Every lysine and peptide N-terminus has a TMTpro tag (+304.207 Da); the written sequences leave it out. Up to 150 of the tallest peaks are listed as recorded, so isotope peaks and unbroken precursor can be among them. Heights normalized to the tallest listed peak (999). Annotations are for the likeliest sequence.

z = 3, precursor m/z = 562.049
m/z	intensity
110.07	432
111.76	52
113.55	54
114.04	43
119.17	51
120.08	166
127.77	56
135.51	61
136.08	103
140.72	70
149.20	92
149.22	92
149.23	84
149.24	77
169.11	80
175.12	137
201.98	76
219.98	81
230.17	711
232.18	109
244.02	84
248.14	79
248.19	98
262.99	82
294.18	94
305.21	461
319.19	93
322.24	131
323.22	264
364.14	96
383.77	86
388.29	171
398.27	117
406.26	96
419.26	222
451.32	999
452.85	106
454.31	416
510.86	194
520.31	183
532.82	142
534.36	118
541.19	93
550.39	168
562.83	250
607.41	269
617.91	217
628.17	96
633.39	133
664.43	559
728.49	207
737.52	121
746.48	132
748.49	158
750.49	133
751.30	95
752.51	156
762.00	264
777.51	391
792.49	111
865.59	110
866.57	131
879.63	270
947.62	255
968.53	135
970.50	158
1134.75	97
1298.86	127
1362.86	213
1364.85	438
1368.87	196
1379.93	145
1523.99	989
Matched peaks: 451.32 y1, 550.39 y2, 607.41 y3, 664.43 y4, 777.51 y5, 947.62 y7, 737.52 b1, 454.31 b3^2, 510.86 b4^2, 1134.75 b6, 879.63 a3, 305.21 tag ion
Best hit: KGIIGGVK
Match confidence: 0.99
Modified residues: only the fixed ones
Monoisotopic mass: 1683.1229 Da
Backbone bonds with an ion: 6 of 7
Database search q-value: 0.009
Source protein: Phosphorylase b kinase regulatory subunit beta (Phkb, Q7TSH2)
Residues: 635-642
Species: Mus musculus
Measured neutral mass: 1683.125 Da

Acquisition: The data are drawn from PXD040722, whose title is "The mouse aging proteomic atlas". Sample source (organism): Mus musculus. Sample details: strain: C57BL/6J; genotype: wild type; mixed in run: ages 6, 15, 24 and 30 months. Digestion protease: trypsin. MS used: Orbitrap Fusion Lumos.